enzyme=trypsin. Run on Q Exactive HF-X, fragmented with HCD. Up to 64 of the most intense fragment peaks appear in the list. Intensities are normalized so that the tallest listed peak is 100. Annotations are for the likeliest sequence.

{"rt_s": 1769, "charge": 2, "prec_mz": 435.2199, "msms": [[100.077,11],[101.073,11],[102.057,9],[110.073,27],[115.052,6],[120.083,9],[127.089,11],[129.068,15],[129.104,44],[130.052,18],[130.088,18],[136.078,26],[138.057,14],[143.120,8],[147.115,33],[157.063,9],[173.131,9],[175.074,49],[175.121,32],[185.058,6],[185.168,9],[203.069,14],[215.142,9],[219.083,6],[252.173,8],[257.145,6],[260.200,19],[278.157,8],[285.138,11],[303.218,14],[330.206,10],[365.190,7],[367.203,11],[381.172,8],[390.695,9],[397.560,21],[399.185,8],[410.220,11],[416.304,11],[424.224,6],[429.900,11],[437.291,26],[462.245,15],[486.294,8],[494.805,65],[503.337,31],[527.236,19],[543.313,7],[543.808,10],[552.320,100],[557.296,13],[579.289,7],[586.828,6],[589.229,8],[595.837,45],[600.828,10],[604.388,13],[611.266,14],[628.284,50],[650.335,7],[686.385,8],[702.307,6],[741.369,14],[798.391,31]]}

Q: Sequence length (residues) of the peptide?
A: It has 8 residues.

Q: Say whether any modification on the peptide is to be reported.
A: Yes, it bears carbamidomethylation on C5.

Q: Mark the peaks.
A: {"a2+": 101.073, "b2+": 129.068, "y1-H2O+": 129.104, "y1-NH3+": 130.088, "immonium Y": 136.078, "y1+": 147.115, "y3+": 367.203, "y7-H2O++": 390.695, "y4+": 527.236, "y5+": 628.284, "y6+": 741.369, "y7+": 798.391}

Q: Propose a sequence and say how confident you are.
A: AGLTC(+57.02)GYK
Confidence in the match: 99%

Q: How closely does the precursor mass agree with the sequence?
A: Error in ppm: +16.0 (calculated m/z 435.2129).

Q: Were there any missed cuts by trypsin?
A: None present.

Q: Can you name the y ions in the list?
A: y1, y3, y4, y5, y6 and y7.

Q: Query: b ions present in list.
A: b2.